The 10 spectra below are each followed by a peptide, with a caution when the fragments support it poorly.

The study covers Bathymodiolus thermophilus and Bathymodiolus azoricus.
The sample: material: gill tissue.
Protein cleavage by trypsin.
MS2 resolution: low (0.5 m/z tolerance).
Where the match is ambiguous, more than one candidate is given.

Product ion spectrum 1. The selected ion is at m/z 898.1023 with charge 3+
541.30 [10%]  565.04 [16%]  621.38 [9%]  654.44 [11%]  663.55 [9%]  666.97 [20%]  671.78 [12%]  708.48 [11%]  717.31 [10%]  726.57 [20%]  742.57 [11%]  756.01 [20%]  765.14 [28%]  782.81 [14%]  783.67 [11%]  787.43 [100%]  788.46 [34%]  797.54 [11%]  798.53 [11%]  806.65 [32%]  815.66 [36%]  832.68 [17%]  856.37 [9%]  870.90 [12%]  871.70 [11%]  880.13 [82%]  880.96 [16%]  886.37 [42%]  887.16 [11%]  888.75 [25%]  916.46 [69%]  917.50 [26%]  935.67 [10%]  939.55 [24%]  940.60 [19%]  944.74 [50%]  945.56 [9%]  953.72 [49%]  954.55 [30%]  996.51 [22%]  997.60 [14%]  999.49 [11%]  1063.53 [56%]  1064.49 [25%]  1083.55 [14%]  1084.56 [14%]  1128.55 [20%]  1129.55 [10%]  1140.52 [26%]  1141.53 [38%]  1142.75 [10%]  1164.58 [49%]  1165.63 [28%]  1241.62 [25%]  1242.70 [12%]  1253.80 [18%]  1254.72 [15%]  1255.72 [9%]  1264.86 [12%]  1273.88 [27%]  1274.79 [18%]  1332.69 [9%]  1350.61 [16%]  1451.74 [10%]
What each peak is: nothing assigned
Peptide: unidentified

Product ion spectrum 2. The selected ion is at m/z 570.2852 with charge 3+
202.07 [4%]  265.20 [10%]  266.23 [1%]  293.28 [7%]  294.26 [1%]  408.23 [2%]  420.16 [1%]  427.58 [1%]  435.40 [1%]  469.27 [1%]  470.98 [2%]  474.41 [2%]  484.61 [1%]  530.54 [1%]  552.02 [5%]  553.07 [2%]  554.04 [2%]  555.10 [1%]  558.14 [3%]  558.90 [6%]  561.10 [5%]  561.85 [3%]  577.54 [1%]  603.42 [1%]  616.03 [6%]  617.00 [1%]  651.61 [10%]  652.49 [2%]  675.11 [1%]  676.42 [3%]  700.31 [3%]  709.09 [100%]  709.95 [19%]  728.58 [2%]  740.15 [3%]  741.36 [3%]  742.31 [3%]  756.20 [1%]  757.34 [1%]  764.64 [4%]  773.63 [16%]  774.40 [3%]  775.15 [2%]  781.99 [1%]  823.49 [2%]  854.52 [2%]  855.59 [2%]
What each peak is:
- y9^2, 552.02
- y10^2 +Q, 616.03
- y11^2 +A, 651.61
- y12^2 +D, 709.09
- y13^2 +E, 773.63
- b3 +YED, 408.23
- a2, 265.20
Peptide: YEDAQDRLDEIITK
Assignment confidence: 0.98

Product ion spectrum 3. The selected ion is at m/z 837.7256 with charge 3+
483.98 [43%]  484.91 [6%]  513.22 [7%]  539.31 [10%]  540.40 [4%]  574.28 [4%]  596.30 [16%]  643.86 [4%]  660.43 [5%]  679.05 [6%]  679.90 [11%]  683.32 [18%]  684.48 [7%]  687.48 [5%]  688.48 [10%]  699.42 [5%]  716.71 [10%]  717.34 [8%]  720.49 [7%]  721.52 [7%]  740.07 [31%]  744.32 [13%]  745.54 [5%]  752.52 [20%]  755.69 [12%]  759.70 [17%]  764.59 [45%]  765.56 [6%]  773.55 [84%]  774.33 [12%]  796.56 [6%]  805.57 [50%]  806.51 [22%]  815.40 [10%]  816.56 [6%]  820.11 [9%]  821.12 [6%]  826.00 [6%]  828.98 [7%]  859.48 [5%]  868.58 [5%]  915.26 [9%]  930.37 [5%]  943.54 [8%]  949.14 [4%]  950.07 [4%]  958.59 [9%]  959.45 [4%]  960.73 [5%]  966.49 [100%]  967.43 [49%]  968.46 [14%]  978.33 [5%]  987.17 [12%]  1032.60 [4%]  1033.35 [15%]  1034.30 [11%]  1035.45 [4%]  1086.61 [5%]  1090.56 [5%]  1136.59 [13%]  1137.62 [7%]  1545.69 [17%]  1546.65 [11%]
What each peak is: nothing assigned
Peptide: unidentified

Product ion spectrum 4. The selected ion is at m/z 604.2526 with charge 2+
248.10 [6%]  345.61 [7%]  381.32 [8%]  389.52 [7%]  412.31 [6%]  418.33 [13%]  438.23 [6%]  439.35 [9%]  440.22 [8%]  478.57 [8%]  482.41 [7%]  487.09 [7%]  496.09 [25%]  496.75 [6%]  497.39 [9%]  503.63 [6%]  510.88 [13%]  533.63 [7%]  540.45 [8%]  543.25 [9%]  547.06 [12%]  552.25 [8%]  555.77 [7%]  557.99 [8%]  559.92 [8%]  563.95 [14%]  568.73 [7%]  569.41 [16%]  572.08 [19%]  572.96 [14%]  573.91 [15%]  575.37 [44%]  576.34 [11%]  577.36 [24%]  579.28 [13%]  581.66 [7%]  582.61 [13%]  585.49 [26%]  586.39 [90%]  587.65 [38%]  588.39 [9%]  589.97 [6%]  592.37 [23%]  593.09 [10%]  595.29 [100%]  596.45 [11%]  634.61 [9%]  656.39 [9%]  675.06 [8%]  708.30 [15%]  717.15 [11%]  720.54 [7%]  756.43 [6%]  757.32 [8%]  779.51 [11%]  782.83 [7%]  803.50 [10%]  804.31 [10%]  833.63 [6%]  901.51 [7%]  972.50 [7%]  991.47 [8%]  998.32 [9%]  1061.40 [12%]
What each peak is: nothing assigned
Peptide: unidentified

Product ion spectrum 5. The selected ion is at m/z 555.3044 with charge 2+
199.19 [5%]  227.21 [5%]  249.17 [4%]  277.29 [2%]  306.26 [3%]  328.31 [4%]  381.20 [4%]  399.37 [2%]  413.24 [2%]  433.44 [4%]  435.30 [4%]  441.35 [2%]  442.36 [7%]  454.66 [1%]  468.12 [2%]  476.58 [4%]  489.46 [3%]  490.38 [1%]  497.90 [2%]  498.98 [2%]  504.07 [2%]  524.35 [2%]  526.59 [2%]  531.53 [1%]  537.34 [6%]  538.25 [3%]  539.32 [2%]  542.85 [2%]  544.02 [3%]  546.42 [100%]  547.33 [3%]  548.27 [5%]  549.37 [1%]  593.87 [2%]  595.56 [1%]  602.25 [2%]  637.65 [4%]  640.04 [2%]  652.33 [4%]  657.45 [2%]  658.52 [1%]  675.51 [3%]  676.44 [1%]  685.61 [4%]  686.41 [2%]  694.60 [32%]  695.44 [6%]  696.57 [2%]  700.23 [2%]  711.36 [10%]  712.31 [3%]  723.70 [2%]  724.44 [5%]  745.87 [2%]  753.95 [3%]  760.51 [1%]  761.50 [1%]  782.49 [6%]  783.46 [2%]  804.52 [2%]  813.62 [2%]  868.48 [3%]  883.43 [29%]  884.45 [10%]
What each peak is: nothing assigned
Peptide: none found

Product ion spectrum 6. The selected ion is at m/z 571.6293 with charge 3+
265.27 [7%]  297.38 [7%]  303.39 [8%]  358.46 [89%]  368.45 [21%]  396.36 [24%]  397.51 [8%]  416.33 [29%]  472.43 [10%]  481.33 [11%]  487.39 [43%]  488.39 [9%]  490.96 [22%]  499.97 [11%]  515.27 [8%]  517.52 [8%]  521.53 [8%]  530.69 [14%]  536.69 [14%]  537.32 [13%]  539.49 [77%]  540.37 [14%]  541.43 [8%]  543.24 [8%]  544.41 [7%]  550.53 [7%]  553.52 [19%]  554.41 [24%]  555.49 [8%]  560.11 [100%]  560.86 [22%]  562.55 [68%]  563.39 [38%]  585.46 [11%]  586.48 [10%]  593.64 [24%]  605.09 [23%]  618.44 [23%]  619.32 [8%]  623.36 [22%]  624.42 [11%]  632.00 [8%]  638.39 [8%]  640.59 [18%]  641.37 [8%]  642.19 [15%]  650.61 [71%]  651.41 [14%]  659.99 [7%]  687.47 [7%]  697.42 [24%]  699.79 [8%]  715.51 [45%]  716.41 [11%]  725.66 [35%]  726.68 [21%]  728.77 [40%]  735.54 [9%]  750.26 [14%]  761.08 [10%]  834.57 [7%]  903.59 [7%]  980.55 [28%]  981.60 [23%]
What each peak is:
- y2 +QR, 303.39
- y3 +L, 416.33
- y4 +A, 487.39
- y5 +M, 618.44
- y6 +P, 715.51
- y10^2, 593.64
- y11^2 +N, 650.61
- y13^2 +GV, 728.77
- b9^2, 499.97
- b6-H2O, 623.36
- b9-H2O, 980.55
- b9-H2O^2, 490.96
- b10-H2O^2, 539.49
- b11-H2O^2, 605.09
- b12-H2O^2, 640.59
- b14-H2O^2, 761.08
- y9^3 or y6^2, 358.46
- b4-H2O or y10^3, 396.36
- y4 M+1, 488.39
- y5 M+1, 619.32
- y6 M+1, 716.41
Peptide: EQGVNLKNDPMALQR
Assignment confidence: 0.99

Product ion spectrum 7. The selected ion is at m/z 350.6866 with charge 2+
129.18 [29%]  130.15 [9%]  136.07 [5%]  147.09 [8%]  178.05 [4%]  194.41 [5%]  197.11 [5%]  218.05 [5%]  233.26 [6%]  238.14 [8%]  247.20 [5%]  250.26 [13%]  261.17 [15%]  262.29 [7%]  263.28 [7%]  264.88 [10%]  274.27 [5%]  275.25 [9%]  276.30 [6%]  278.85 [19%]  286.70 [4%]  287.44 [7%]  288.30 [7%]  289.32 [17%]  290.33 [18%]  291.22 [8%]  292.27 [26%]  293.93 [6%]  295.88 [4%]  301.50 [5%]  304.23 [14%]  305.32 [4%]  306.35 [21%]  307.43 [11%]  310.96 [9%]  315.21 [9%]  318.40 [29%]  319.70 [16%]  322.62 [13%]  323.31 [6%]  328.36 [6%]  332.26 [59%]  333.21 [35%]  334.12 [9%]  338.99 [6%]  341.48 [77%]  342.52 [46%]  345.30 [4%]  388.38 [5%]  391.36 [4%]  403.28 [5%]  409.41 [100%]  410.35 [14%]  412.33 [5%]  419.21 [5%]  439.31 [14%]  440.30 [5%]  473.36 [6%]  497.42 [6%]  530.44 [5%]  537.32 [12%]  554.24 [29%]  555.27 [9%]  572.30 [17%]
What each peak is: nothing assigned
Peptide: unknown

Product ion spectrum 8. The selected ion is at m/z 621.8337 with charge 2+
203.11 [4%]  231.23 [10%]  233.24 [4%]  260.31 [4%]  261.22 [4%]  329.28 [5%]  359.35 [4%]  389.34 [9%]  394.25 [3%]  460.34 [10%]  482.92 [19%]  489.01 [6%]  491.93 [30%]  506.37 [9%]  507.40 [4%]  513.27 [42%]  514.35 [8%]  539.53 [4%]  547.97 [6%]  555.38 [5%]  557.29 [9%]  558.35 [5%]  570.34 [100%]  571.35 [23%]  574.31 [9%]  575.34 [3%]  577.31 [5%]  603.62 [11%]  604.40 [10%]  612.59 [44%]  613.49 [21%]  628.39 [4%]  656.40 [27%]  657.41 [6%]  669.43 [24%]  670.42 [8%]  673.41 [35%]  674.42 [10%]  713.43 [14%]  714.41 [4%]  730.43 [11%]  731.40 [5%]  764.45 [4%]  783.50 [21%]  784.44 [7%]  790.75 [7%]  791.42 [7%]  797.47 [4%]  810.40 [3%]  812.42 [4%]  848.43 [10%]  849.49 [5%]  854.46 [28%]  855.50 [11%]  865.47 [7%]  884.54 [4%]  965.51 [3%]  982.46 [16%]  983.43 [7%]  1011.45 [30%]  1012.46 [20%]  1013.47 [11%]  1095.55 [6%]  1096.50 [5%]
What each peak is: nothing assigned
Peptide: not identified

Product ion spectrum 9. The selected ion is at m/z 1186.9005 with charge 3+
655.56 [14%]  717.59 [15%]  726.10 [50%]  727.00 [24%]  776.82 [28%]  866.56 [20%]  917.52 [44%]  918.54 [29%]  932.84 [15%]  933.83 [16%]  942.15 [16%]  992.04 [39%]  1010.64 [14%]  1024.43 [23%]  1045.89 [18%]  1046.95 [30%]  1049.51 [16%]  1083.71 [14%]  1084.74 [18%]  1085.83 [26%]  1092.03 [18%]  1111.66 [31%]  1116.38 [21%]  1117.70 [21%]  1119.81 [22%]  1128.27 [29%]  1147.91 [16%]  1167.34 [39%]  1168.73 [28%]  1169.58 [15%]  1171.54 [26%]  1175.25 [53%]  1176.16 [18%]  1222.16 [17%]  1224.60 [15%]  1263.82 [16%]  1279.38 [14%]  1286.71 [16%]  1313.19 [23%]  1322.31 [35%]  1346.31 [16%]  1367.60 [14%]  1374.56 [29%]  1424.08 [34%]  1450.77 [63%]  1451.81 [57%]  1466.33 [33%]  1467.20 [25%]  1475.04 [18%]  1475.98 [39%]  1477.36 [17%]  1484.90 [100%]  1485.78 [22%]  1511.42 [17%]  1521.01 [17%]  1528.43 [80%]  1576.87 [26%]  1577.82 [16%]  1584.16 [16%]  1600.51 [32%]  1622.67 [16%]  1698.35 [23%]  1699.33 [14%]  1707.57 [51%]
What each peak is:
- y8, 866.56
- y10 +GT, 1024.43
- y11 +S, 1111.66
- y12 +I, 1224.60
- y14 +PE, 1450.77
- y14^2, 726.10
- y19^2, 992.04
- y23^2, 1171.54
- b8, 917.52
- b10 +SI, 1117.70
- b15, 1576.87
- b29^2, 1521.01
- b8 M+1, 918.54
- y14 M+1, 1451.81
- b15 M+1, 1577.82
Peptide: FDEISPEVSITSSALTNDTTPEISGTAEM[Oxidation]GTTIK
Assignment confidence: 0.90

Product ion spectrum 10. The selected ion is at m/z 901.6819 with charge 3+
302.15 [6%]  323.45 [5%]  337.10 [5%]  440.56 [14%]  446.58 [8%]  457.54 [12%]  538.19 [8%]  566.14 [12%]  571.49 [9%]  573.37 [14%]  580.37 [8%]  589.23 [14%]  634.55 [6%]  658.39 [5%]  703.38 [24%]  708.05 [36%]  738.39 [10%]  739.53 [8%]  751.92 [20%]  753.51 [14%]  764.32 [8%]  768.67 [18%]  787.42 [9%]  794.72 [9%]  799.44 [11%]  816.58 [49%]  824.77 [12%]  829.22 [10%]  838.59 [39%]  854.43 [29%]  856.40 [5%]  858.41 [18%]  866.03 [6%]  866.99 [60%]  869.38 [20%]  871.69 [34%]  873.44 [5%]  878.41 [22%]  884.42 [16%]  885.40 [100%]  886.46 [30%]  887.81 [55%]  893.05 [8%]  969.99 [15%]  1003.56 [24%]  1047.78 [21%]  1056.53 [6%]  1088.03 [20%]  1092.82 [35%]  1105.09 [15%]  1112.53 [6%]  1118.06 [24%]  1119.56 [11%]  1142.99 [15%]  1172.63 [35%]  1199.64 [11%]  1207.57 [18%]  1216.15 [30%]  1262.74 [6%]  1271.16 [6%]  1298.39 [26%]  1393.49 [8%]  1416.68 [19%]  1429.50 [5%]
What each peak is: nothing assigned
Peptide: unknown